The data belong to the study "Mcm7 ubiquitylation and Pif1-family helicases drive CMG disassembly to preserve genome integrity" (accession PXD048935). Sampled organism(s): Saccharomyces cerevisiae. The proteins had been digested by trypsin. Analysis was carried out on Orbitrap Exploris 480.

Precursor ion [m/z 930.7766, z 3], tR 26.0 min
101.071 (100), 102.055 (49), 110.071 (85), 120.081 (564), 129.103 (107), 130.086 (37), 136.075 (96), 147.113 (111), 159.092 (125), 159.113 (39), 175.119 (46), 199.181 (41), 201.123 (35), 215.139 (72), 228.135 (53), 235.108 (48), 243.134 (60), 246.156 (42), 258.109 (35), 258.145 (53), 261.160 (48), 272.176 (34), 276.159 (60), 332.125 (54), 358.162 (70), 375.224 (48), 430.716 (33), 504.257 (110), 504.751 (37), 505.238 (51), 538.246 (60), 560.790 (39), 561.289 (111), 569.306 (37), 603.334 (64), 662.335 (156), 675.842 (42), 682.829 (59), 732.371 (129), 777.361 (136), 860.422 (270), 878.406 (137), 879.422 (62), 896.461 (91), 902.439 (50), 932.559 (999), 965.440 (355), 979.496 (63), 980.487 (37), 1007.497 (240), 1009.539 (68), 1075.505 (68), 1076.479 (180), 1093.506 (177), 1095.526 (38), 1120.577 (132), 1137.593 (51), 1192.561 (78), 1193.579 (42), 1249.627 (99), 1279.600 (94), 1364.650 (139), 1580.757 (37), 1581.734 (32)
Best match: VREAFEQFLEDFSVQSTDTGEVEK (0.99)
Modifications: none | Molecular formula: C122H184N30O45 | Theoretical neutral mass: 2789.3032 Da | Bonds covered: 19 of 23 | Taxon: Saccharomyces cerevisiae | Neutral mass: 2789.308 Da | Residues the ladder does not order: V1-F5
Annotation:
101.071 100 imm(Q)
102.055 49 imm(E)
110.071 85 ?
120.081 564 b2-NH3^2
129.103 107 y1-H2O
130.086 37 y1-NH3
136.075 96 ?
147.113 111 y1
159.092 125 ?
159.113 39 ?
175.119 46 ?
199.181 41 ?
201.123 35 ?
215.139 72 internal LE-CO
228.135 53 internal VQ
235.108 48 internal FS
243.134 60 internal LE
246.156 42 ?
258.109 35 internal EQ
258.145 53 y2-H2O
261.160 48 internal FL
272.176 34 ?
276.159 60 y2
332.125 54 ?
358.162 70 internal LED
375.224 48 y3
430.716 33 b7^2
504.257 110 y4
504.751 37 ?
505.238 51 ?
538.246 60 y10-H2O^2
560.790 39 b9^2
561.289 111 y5
569.306 37 ?
603.334 64 b5
662.335 156 y6
675.842 42 ?
682.829 59 b11^2
732.371 129 b6
777.361 136 y7
860.422 270 b7
878.406 137 y8
879.422 62 ?
896.461 91 ?
902.439 50 ?
932.559 999 ?
965.440 355 y9
979.496 63 a8
980.487 37 ?
1007.497 240 b8
1009.539 68 ?
1075.505 68 y10-H2O
1076.479 180 y10-NH3
1093.506 177 y10
1095.526 38 ?
1120.577 132 b9
1137.593 51 ?
1192.561 78 y11
1193.579 42 ?
1249.627 99 b10
1279.600 94 y12
1364.650 139 b11
1580.757 37 b13-H2O
1581.734 32 b13-NH3